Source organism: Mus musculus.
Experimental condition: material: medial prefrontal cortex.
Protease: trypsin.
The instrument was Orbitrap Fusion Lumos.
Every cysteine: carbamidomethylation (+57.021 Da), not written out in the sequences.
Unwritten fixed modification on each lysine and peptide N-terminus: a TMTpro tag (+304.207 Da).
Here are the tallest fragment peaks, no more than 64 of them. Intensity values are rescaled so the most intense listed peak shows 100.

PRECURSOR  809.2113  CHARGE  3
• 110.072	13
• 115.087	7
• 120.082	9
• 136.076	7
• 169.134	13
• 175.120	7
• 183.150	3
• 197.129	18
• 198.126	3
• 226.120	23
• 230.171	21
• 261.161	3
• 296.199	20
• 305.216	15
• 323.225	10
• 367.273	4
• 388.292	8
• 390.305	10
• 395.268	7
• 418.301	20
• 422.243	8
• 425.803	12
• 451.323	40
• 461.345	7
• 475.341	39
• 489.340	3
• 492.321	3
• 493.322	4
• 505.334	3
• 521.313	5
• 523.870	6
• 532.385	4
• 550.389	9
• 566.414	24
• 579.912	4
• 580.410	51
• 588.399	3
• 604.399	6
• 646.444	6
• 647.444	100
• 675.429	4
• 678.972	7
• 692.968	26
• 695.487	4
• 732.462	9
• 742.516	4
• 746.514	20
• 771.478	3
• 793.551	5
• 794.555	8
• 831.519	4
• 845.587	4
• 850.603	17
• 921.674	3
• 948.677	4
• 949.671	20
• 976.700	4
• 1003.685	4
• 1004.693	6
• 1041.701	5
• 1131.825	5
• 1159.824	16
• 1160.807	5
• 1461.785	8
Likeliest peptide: IKVPIPQPVVVPVK
Estimated confidence: near certain
Modified residues: only the fixed ones | Formula: C98[13C]21H204N20[15N]6O25 | Theoretical neutral mass: 2424.6018 Da | Precursor error: +4.2 ppm | Bonds covered: 11 of 13 | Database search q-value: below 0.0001 | Residues the ladder does not order: P6-Q7, P8-V9
Ion assignments: 169.134: internal-VP-CO | 197.129: internal-VP | 198.126: internal-PQ-CO | 226.120: internal-PQ | 296.199: internal-PVV | 305.216: intact tag | 390.305: a1 | 395.268: internal-PVVV | 418.301: b1 | 422.243: internal-PQPV | 425.803: b2++ | 451.323: y1 | 475.341: b3++ | 492.321: internal-PVVVP | 521.313: internal-PQPVV | 523.870: b4++ | 532.385: y2-H2O | 550.389: y2 | 580.410: b5++ | 647.444: y3 | 692.968: b7++ | 742.516: internal-KVPI | 746.514: y4 | 845.587: y5 | 850.603: b2 | 921.674: a3 | 949.671: b3 | 1041.701: y7 | 1131.825: a5 | 1159.824: b5